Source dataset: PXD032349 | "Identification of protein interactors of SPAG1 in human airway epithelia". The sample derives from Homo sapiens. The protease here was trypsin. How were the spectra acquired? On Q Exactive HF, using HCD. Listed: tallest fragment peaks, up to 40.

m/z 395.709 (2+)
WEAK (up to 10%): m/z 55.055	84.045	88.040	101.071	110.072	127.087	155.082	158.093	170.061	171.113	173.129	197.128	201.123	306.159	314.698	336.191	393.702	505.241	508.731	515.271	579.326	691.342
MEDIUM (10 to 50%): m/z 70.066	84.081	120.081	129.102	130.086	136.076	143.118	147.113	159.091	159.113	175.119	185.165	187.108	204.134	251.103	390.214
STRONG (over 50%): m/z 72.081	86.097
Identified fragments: imm. V = 72.081 | y3 = 390.214 | imm. W = 159.091 | y1 = 147.113 | y1-H2O = 129.102 | imm. K-NH3 = 84.081 | a2 = 159.113 | y2 = 204.134 | b2 = 187.108 | y1-NH3 = 130.086 | y4 = 505.241 | imm. D = 88.040 | y6 = 691.342
ID: VSVDWGK 99%
Formula: C36H55N9O11
Monoisotopic mass: 789.4021 Da
Explained intensity: 45%
Bonds covered: 6 of 6
Protein match: Toll-like receptor 5 (TLR5, O60602)
Protein positions: 212-218
Organism: Homo sapiens
Neutral mass: 789.403 Da
Residues whose order the peaks leave open: none